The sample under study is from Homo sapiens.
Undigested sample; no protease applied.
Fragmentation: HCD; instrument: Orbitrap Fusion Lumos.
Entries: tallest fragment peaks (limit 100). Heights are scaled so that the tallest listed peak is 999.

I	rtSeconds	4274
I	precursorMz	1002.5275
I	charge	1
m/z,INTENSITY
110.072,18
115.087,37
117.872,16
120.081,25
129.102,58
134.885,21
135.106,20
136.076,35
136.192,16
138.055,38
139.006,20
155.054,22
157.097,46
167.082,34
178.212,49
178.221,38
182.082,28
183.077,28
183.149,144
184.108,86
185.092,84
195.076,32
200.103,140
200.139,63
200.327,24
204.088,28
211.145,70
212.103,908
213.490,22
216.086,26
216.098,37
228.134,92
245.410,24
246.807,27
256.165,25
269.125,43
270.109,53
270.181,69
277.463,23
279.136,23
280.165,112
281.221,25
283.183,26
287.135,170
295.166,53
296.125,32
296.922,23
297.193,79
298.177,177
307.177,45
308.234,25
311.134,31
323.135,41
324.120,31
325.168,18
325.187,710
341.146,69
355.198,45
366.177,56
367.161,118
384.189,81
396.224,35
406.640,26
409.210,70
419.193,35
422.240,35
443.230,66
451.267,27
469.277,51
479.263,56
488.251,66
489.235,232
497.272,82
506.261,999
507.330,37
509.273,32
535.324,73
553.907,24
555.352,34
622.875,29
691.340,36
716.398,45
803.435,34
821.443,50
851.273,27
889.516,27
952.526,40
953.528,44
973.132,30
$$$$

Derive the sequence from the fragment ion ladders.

With m/z 1002.5275 and charge 1+, the precursor has a neutral mass of 1001.520 Da.

y ladder as read from the C-terminus, with water plus a proton (19.018) as the base:
y1 182.082: +163.064 = Y
y2 295.166: +113.084 = L/I
y3 409.210: +114.044 = N
y4 506.261: +97.051 = P
y6 716.398: +210.137 = a gap (could be L/I + P, in either order)
y7 803.435: +87.037 = S
Whole peptide (MH+) minus the last y ion: 199.09 = a gap (could be A + Q, in either order)

From the N-terminus, the b series, with one proton (1.007) as its origin:
b2 200.103: +199.096 = a gap (could be A + Q, in either order)
b3 287.135: +87.032 = S
b4 384.189: +97.054 = P
b5 497.272: +113.083 = L/I
b(n) 821.443: +324.171 = an open gap
The whole peptide (MH+ - H2O) lies 163.07 above the last b ion, matching Y

Putting the steps together: (199.096 Da)SPLPNLY. This is not a full sequence. I and L are not distinguished.

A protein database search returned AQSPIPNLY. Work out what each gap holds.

AQ weighs 199.096, for the gap of 199.096.
The whole peptide comes to 1001.518 Da, against 1001.520 measured.

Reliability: 0.99
Peaks accounted for:
ion	m/z
imm Y	136.076
y1	182.082
b2	200.103
internal SPI-H2O	280.165
b3	287.135
y2	295.166
internal SPI	298.177
internal IPN	325.187
b4-H2O	366.177
b4-NH3	367.161
b4	384.189
y3	409.210
internal PIPN	422.240
a5	469.277
b5-H2O	479.263
y4-H2O	488.251
y4-NH3	489.235
b5	497.272
y4	506.261
internal PIPNL	535.324
b7-NH3	691.340
y6	716.398
y7	803.435
b8	821.443